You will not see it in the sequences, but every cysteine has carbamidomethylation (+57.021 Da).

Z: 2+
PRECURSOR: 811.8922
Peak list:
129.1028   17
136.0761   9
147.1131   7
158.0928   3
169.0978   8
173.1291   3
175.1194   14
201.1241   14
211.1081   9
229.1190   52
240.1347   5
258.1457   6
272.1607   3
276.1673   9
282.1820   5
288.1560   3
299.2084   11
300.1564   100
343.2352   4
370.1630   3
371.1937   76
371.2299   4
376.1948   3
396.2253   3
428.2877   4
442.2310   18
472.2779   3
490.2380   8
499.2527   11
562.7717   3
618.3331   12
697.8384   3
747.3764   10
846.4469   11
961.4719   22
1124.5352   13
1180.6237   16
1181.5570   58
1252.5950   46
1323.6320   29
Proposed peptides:
#1 (fo)-SLAAAGYDVEKNNSR	good
Formula: C67H107N21O26
Monoisotopic mass: 1621.7696 Da
Error: +0.1 ppm
Explained intensity: 84%
Precursor neutral mass: 1621.770 Da
Residues the ladder does not order: S1-L2, N13-S14
Marked peaks: y1 175.1194; y3 376.1948; y4 490.2380; y5 618.3331; y6 747.3764; y7 846.4469; y8 961.4719; y9 1124.5352; y9++ 562.7717; y10 1181.5570; y11 1252.5950; y12 1323.6320; y13++ 697.8384; b2 229.1190; b3 300.1564; b4 371.1937; b5 442.2310; b6 499.2527; y1-NH3 158.0928; b2-H2O 211.1081; a2 201.1241; a3 272.1607; int(EK-H2O) 240.1347; int(EK) 258.1457; imm(Y) 136.0761

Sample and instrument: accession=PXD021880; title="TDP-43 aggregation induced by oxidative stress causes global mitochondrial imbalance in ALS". The sample was obtained from Mus musculus. Proteins were digested with trypsin. Note that the instrument was Q Exactive HF. The software merged each recognised isotope cluster into one peak at charge 1.